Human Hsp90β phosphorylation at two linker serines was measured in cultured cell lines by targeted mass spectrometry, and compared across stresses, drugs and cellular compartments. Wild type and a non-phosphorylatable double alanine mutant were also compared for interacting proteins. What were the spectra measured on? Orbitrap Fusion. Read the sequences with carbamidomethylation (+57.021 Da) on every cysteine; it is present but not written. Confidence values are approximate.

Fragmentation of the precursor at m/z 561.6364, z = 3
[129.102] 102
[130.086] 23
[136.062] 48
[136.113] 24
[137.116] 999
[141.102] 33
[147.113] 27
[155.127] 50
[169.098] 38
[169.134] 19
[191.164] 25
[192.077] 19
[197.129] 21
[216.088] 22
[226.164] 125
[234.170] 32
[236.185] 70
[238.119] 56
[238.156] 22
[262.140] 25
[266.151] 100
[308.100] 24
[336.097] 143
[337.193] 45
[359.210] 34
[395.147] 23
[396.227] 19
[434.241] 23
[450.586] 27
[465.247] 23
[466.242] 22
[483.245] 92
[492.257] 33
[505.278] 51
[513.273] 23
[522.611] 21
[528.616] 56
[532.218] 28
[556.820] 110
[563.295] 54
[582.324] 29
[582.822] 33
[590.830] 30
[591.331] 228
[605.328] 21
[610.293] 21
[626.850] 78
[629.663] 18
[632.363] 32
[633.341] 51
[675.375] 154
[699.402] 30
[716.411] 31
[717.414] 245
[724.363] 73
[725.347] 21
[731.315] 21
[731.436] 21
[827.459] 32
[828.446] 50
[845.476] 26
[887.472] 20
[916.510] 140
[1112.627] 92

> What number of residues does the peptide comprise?
The peptide has 15 residues.

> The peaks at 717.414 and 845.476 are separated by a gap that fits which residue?
A residue mass of 128.059, that of glutamine (Q), matches the observed gap of 128.062.

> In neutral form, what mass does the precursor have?
1681.887 Da = 3 × (m/z − 1.00728).

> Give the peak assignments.
y1+: 155.127
y2+: 226.164
y6+: 717.414
y6++: 359.210
y7+: 845.476
y8+: 916.510
y10+: 1112.627
y10++: 556.820
y13++: 724.363
y13+++: 483.245
y14+++: 528.616
b2+: 236.185
y1-H2O+: 137.116
y3-H2O+: 337.193
y4-H2O+: 466.242
y6-H2O+: 699.402
y7-H2O+: 827.459
y7-NH3+: 828.446
y12-H3PO4++: 626.850
y13-H3PO4++: 675.375
b11-H2O++: 591.331
internal PAS[Phospho]: 336.097
internal PVAQ: 396.227
internal PK[Label:13C(6)15N(2)]EE: 492.257
internal PAS[Phospho]PV: 532.218
internal PK[Label:13C(6)15N(2)]EEA: 563.295

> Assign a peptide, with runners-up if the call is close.
VK[Label:13C(6)15N(2)]PAS[Phospho]PVAQPK[Label:13C(6)15N(2)]EEAK[Label:13C(6)15N(2)] (very high, 99%)